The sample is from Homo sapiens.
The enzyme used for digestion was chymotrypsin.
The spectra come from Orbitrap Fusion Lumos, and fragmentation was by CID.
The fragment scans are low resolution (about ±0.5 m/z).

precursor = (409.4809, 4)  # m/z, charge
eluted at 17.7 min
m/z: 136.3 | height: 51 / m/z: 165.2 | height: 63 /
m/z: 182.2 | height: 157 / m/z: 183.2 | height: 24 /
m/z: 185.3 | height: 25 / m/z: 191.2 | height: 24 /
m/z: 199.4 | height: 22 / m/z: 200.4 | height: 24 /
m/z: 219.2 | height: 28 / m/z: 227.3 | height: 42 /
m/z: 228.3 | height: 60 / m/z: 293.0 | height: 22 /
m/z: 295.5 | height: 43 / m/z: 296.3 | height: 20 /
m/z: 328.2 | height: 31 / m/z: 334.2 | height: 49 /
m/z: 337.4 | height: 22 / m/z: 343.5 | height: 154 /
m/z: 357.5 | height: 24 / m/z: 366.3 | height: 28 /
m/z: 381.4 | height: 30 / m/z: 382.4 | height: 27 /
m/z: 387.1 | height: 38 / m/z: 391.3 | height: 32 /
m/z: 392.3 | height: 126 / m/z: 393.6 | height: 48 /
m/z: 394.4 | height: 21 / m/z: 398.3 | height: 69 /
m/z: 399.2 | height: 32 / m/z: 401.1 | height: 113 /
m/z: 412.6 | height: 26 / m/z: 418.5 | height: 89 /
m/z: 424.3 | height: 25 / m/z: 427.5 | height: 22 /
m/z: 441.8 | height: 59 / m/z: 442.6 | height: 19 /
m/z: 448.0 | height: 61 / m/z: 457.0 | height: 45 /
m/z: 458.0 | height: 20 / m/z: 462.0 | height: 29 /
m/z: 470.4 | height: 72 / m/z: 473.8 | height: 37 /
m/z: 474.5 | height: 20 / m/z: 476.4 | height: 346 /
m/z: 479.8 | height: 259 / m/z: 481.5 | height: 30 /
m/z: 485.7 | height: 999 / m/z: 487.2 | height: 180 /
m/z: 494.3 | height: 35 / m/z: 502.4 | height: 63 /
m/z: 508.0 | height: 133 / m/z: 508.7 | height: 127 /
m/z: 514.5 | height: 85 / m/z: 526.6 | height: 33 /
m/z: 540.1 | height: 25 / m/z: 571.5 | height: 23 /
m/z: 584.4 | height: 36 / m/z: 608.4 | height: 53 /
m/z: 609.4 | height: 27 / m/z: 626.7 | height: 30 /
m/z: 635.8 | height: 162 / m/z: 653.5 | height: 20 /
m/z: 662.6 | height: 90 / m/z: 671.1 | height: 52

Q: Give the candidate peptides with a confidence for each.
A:
  IKNLDKSIDNKALY (very high, 99%)

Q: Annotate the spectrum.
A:
m/z 182.2: y1
m/z 328.2: a3
m/z 343.5: b9^3+
m/z 366.3: y3
m/z 418.5: y7^2+ or b11-NH3^3+
m/z 476.4: y4-H2O
m/z 485.7: b13^3+
m/z 494.3: y4
m/z 508.0: y13^3+
m/z 514.5: b9^2+
m/z 584.4: b5
m/z 608.4: y5
m/z 609.4: y5 isotope
m/z 635.8: b11^2+

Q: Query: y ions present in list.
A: y1, y3, y4, y5 and y13.

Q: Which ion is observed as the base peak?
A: m/z 485.7: b13^3+, the first 13 residues (IKNLDKSIDNKAL), charge 3+.

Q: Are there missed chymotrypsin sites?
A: 2, on the C-terminal side of L4 and L13.

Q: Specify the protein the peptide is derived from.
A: Polyadenylate-binding protein 1 (PABPC1, P11940), residues 103 to 116 (other genes whose proteins hold it: 1).